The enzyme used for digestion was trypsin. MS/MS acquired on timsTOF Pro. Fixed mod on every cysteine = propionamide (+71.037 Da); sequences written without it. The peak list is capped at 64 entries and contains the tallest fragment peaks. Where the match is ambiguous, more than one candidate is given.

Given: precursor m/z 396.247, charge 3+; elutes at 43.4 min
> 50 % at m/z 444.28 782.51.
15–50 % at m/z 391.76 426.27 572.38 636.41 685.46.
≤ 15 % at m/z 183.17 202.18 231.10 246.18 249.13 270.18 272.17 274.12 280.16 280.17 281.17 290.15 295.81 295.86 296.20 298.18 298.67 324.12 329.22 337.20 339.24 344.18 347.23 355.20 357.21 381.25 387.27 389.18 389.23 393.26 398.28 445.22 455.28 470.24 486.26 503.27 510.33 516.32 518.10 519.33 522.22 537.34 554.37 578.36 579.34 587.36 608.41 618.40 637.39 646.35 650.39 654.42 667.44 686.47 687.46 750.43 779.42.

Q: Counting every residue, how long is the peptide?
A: Length: 11 residues.

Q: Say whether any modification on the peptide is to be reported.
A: No reportable modification.

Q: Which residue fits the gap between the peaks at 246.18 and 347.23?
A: A gap of 101.05 fits threonine (T), residue mass 101.05.

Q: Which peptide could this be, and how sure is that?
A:
- SGFIPLKPTVK, probability 0.99

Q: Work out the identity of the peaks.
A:
246.18 → y2
274.12 → b3-H2O
298.18 → int PTV
329.22 → y3-H2O
347.23 → y3
391.76 → y7 2+
426.27 → y4-H2O
444.28 → y4
537.34 → int PLKPT
554.37 → y5-H2O
572.38 → y5
636.41 → int PLKPTV
667.44 → y6-H2O
685.46 → y6
782.51 → y7